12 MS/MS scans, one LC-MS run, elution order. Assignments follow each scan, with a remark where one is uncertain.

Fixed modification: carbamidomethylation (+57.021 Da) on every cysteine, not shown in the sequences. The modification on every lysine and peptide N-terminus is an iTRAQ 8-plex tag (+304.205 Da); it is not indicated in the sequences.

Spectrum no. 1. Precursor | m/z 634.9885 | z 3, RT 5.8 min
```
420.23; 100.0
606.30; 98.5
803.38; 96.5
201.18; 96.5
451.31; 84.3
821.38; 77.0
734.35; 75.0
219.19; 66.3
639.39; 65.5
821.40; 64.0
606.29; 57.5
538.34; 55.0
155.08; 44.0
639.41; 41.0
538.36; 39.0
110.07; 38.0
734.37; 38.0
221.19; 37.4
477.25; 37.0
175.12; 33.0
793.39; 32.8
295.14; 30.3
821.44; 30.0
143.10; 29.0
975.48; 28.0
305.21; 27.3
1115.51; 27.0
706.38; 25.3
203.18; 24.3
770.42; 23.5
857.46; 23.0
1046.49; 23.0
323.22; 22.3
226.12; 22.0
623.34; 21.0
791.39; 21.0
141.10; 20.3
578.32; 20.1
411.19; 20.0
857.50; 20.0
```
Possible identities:
  DGEQSPGASMTSK (confident)
Chemical formula: C64[13C]14H131N21[15N]2O29S
Error: -9.3 ppm
Bonds covered: 11 of 12
Peak assignments:
420.23  b1
606.30  b3
803.38  b5-H2O
451.31  y1
639.39  y3
821.40  b5
538.36  y2
734.37  b4
477.25  b2
793.39  a5
975.48  b7
305.21  intact tag
1115.51  b9-H2O
770.42  y4
857.46  y5
1046.49  b8

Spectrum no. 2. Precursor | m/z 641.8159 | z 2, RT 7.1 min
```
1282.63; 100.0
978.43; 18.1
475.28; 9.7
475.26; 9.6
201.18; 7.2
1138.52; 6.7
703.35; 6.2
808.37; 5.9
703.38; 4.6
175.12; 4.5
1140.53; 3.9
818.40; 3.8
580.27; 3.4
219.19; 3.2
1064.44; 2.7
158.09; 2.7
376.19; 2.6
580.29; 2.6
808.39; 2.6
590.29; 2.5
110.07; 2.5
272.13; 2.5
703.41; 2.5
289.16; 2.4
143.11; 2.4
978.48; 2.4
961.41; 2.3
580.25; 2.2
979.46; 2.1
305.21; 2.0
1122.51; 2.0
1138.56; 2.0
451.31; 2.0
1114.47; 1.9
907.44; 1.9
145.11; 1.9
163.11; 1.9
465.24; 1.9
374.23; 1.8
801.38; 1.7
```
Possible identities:
  CDLDVSGGR (confident)
Chemical formula: C44[13C]7H87N16[15N]O19S
Error: -9.2 ppm
Bonds covered: 7 of 8
Peak assignments:
1282.63  precursor
475.26  y5
703.38  y7
175.12  y1
818.40  y8
580.27  b2
158.09  y1-NH3
376.19  y4
808.39  b4
590.29  y6
272.13  y3-NH3
289.16  y3
907.44  b5
465.24  b1
801.38  y8-NH3

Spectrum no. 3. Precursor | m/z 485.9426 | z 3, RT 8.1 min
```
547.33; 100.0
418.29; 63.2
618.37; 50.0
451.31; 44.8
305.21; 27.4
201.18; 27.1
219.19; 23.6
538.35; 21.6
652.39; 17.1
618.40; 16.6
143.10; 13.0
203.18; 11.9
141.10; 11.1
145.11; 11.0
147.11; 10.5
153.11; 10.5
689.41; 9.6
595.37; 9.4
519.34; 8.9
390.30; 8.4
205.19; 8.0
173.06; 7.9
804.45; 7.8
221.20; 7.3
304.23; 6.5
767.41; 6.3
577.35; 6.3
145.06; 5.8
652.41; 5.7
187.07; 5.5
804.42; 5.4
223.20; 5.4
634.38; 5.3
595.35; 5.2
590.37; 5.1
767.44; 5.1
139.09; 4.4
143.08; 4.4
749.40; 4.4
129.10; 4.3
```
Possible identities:
  LEAADGGSK (confident)
Chemical formula: C48[13C]14H106N16[15N]2O21
Error: -9.0 ppm
Bonds covered: 7 of 8
Peak assignments:
547.33  b2
418.29  b1
618.37  b3
451.31  y1
305.21  intact tag
538.35  y2
652.39  y4
689.41  b4
519.34  a2
390.30  a1
173.06  internal DG
767.41  y5
577.35  y3-H2O
634.38  y4-H2O
590.37  a3
143.08  internal AA
749.40  y5-H2O

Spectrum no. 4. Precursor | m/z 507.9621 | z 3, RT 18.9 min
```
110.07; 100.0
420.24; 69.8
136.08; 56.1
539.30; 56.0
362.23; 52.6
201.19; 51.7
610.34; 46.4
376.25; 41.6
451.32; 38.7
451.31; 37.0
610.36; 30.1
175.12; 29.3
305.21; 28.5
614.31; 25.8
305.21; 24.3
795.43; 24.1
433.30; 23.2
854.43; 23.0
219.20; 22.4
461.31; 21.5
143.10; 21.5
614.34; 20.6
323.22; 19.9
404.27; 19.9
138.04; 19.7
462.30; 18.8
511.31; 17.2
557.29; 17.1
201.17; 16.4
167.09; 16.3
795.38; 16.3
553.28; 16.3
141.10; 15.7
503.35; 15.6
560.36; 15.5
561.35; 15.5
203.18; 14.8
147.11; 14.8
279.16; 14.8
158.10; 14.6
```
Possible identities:
  AYAVGASFK (confident)
Chemical formula: C57[13C]14H112N16[15N]2O18
Error: -11.0 ppm
Bonds covered: 4 of 8
Peak assignments:
136.08  Y immonium
539.30  b2
610.34  b3
376.25  b1
451.32  y1
305.21  intact tag
511.31  a2

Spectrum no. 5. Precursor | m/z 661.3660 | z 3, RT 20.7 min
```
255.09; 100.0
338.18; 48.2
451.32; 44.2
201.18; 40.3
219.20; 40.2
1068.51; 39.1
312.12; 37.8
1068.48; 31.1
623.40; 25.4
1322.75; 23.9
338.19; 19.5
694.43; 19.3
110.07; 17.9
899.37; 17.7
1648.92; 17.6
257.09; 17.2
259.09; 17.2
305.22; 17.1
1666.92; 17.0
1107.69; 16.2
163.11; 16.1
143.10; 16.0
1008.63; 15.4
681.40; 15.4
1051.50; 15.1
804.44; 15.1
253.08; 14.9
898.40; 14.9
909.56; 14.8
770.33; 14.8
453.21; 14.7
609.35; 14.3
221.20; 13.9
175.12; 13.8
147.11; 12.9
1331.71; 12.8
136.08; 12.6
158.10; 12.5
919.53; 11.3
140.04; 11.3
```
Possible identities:
  ERVDAILDDAEK (probable)
Chemical formula: C71[13C]14H144N22[15N]2O29
Error: -9.1 ppm
Bonds covered: 3 of 11
Peak assignments:
451.32  y1
804.44  b4
1331.71  b9

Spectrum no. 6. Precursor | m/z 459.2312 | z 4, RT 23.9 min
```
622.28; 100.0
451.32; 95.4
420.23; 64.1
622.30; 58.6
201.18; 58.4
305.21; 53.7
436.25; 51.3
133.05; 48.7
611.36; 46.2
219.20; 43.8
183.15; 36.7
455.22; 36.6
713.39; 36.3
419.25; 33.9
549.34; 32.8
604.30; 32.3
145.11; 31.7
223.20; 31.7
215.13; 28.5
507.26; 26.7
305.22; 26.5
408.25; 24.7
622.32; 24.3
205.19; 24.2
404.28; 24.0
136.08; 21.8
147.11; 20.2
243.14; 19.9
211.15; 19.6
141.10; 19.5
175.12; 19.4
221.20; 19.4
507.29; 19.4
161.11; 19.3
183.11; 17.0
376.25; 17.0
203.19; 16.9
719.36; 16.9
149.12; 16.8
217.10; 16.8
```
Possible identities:
  DSDPLEDFCK (confident)
Chemical formula: C65[13C]14H124N18[15N]2O27S
Error: -6.5 ppm
Bonds covered: 6 of 9
Peak assignments:
451.32  y1
420.23  b1
622.30  b3
305.21  intact tag
611.36  y2
455.22  internal DPLE
507.26  b2
719.36  b4

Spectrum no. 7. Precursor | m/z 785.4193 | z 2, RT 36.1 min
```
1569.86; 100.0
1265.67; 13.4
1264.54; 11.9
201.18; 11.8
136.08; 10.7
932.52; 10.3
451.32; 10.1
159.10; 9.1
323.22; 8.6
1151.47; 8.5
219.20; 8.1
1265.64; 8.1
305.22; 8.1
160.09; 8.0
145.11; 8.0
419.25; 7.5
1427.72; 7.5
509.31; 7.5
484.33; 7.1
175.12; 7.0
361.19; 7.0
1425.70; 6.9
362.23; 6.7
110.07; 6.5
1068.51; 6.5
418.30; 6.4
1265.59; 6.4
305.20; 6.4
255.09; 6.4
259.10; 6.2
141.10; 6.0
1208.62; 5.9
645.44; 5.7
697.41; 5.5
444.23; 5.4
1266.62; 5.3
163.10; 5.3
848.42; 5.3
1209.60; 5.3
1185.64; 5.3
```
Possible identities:
  GFEATFEVLPR (probable)
Chemical formula: C66[13C]7H112N17[15N]O20
Error: -16.9 ppm
Bonds covered: 5 of 10
Peak assignments:
1569.86  precursor
932.52  y8
509.31  b2
484.33  y4
175.12  y1
362.23  b1
1208.62  y10

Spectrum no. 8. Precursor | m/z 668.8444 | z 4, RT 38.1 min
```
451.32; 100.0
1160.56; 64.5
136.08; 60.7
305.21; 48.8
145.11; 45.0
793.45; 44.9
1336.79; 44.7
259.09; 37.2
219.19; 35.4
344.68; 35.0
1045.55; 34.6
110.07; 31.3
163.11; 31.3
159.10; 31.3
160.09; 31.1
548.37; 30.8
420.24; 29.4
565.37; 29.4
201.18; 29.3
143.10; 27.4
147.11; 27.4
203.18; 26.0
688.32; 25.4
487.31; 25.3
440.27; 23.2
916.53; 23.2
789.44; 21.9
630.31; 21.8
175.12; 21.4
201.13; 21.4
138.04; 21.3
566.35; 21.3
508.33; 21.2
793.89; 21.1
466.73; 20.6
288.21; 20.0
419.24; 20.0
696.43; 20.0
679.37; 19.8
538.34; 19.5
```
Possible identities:
  DMHMLLDVNTEIYPMNK (confident)
Chemical formula: C103[13C]14H190N28[15N]2O34S3
Error: -5.5 ppm
Bonds covered: 8 of 16
Peak assignments:
451.32  y1
1160.56  b7
305.21  intact tag
793.45  y4
344.68  b3(2+)
1045.55  b6
110.07  H immonium
420.24  b1
565.37  y2
793.89  b11-NH3(2+)
466.73  b5(2+)
679.37  y3-NH3

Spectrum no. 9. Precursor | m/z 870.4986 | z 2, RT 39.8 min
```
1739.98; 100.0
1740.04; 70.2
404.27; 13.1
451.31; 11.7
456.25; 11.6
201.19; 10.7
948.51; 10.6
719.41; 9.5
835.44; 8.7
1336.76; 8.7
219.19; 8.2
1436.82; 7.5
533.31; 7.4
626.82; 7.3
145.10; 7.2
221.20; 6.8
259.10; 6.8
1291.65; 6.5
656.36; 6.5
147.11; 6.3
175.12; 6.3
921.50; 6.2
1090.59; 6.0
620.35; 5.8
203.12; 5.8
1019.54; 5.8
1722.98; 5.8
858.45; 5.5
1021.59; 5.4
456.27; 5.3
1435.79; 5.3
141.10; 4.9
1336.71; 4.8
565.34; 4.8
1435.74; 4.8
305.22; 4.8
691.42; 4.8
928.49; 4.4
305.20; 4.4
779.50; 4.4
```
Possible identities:
  VESVLETLNK (probable)
Chemical formula: C63[13C]14H134N18[15N]2O24
Error: -26.6 ppm
Bonds covered: 5 of 9
Peak assignments:
451.31  y1
719.41  b4
1336.76  y9
620.35  b3
691.42  a4
779.50  y4

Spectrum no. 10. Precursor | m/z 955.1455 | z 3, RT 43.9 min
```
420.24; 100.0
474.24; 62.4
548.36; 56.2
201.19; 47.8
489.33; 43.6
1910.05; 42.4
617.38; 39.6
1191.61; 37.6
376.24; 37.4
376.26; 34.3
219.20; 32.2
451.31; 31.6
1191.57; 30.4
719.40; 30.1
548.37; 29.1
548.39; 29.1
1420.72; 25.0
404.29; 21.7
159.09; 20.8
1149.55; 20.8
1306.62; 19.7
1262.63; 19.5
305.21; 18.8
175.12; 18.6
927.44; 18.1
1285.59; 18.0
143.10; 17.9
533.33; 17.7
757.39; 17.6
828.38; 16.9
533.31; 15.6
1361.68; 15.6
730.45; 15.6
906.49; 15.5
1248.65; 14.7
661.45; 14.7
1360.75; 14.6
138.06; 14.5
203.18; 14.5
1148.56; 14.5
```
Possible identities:
  VGGVIGYDNTLWNGSVVAPADAPMR (possible)
Peak assignments:
474.24  y4
617.38  b4
404.29  b1
159.09  W immonium
305.21  intact tag
175.12  y1

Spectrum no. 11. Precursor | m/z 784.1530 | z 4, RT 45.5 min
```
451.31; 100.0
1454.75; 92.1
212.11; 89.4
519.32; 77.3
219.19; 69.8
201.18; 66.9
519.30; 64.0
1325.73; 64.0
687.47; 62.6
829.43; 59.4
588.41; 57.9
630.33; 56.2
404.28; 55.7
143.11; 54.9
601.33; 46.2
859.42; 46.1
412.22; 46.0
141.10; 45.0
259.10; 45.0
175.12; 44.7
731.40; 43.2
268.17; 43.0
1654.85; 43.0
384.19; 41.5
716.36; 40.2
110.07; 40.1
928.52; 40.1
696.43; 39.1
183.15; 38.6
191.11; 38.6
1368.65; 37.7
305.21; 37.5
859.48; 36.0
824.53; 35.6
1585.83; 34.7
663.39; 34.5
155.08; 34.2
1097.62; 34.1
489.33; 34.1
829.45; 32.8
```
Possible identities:
  VDPDQFTNFVIPNLSEESTGSTK (probable)
Chemical formula: C124[13C]14H217N33[15N]2O47
Error: -7.9 ppm
Bonds covered: 6 of 22
Peak assignments:
451.31  y1
519.32  b2
404.28  b1
731.40  b4
268.17  y2-NH3(2+)
696.43  y4
1368.65  b9

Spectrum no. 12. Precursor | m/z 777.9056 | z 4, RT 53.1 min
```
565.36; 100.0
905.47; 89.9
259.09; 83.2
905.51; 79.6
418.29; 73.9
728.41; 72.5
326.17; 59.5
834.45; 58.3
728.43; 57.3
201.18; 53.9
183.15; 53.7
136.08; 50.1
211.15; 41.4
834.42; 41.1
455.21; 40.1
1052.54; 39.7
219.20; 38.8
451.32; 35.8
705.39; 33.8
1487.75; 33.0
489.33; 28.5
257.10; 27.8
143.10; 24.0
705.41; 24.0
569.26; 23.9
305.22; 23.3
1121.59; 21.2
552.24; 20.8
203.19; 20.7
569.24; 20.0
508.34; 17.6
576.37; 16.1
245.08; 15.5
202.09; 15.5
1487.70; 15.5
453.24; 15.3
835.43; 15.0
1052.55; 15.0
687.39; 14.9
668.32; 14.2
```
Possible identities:
  IASEEAFSSNFLIPLDENVYGGK (confident)
Chemical formula: C127[13C]14H218N32[15N]2O44
Error: -11.0 ppm
Bonds covered: 12 of 22
Peak assignments:
565.36  y3
259.09  internal EE
905.51  b6
418.29  b1
326.17  internal PLD
834.45  b5
728.43  y4
183.15  internal IP-CO
136.08  Y immonium
211.15  internal IP
455.21  internal PLDE
451.32  y1
1487.75  b11
489.33  b2
705.41  b4
1121.59  b8-H2O
508.34  y2
576.37  b3
245.08  internal DE
1052.55  b7
687.39  b4-H2O
668.32  internal PLDENV

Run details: The sample is from Arachis hypogaea. The peptides come from proteins digested with trypsin. The experiment used TripleTOF 5600 as its mass spectrometer.